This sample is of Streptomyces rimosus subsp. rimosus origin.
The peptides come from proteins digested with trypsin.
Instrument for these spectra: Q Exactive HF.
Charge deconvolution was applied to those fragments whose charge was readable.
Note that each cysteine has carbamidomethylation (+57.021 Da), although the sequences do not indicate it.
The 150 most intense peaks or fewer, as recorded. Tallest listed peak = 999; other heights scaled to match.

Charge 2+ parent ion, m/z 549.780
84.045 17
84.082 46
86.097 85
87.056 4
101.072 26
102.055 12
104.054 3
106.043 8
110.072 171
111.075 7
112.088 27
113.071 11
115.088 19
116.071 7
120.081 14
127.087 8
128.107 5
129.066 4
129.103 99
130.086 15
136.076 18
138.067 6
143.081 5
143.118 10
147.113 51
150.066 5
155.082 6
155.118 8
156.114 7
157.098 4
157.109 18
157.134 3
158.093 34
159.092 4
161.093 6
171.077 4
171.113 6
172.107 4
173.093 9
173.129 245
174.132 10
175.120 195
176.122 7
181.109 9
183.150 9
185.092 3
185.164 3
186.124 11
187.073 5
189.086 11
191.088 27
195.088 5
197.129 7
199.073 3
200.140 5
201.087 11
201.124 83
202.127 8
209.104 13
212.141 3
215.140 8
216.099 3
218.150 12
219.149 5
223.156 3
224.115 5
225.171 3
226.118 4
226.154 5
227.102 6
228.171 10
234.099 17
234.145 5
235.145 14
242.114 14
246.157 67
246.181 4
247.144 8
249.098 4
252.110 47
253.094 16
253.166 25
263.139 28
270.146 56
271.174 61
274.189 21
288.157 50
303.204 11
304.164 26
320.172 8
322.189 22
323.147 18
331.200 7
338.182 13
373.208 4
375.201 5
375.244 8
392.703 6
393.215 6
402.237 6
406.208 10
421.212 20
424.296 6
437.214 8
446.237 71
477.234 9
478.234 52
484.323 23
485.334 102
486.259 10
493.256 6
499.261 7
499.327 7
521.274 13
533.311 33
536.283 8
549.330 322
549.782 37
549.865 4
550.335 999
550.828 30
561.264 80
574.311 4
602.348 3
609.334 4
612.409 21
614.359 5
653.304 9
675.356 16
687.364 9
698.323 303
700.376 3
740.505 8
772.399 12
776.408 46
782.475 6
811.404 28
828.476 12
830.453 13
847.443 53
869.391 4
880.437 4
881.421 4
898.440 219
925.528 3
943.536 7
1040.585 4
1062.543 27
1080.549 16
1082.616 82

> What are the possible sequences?
TVSIHDAEAR
ID confidence: near certain, 99%

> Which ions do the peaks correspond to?
175.120: y1
246.157: y2
375.201: y3
446.237: y4
561.264: y5
698.323: y6
811.404: y7
406.208: y7^2
898.440: y8
499.261: y9^2
201.124: b2
288.157: b3
157.109: y1-H2O
158.093: y1-NH3
880.437: y8-H2O
881.421: y8-NH3
270.146: b3-H2O
173.129: a2
549.782: p^2
173.093: int. AE-CO
187.073: int. DA
201.087: int. AE
253.094: int. HD
320.172: int. SIH-H2O
338.182: int. SIH
437.214: int. IHDA
84.045: Imm-E-H2O
86.097: Imm-L/I
102.055: Imm-E
110.072: Imm-H
112.088: Imm-R-NH3
111.075: Imm-H M+1
174.132: a2 M+1
176.122: y1 M+1
202.127: b2 M+1

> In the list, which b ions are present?
b2 and b3.

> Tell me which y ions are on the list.
y1, y2, y3, y4, y5, y6, y7, y8 and y9.

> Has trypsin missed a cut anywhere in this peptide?
None.